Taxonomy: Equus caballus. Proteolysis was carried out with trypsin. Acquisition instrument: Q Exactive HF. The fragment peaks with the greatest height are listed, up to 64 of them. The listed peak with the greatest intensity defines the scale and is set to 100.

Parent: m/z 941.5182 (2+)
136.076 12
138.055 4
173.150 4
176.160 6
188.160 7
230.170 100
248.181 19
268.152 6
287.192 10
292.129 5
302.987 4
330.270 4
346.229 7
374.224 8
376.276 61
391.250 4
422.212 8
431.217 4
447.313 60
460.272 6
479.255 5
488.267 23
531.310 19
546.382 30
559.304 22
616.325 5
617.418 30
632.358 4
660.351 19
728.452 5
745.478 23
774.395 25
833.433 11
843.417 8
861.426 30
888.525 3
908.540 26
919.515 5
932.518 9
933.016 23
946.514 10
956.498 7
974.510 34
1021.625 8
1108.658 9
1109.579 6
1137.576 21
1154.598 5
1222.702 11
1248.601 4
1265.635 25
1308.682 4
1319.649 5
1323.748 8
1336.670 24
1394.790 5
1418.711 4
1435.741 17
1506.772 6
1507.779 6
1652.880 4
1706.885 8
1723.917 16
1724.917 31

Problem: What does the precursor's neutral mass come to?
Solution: In daltons, 1881.022, from (m/z − 1.00728) × 2.

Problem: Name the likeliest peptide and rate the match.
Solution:
* [TMT6plex]-GSNATNSLYQAVAK[TMT6plex] [very strong]

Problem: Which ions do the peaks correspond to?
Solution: 136.076 = imm Y, 230.170 = cleaved tag, 287.192 = b1, 292.129 = internal YQ, 346.229 = a2, 374.224 = b2, 376.276 = y1, 447.313 = y2, 460.272 = a3, 488.267 = b3, 531.310 = a4, 546.382 = y3, 559.304 = b4, 617.418 = y4, 632.358 = a5, 660.351 = b5, 728.452 = y5-NH3, 745.478 = y5, 774.395 = b6, 833.433 = a7, 843.417 = b7-H2O, 861.426 = b7, 908.540 = y6, 932.518 = p-H2O++, 933.016 = p-NH3++, 946.514 = a8, 956.498 = b8-H2O, 974.510 = b8, 1021.625 = y7, 1108.658 = y8, 1109.579 = a9, 1137.576 = b9, 1222.702 = y9, 1248.601 = b10-NH3, 1265.635 = b10, 1308.682 = a11, 1319.649 = b11-NH3, 1323.748 = y10, 1336.670 = b11, 1394.790 = y11, 1418.711 = b12-NH3, 1435.741 = b12, 1506.772 = b13, 1507.779 = b13 isotope

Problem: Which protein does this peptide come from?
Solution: Ubiquinol-cytochrome c reductase core protein 2 (UQCRC2, A0A3Q2HD59), residues 302 to 315 (not unique: other genes encoding it, 1).